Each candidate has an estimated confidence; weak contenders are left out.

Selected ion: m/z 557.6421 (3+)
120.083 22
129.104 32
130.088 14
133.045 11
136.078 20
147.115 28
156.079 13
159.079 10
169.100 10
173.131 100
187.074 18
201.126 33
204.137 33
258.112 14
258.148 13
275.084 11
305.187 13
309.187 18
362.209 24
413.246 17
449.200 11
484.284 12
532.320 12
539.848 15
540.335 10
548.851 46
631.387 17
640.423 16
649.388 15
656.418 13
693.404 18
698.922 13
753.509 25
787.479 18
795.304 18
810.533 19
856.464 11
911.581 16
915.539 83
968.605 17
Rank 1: C(+57.02)NVTNRLPVDEIIK - 60%
Annotation: 147.115: y1; 649.388: y11^2+; 698.922: y12^2+; 275.084: b2; 130.088: y1-NH3; 133.045: a1

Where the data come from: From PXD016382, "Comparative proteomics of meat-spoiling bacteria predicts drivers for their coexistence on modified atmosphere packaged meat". Digested with trypsin. Which instrument and fragmentation? Q Exactive HF-X and HCD.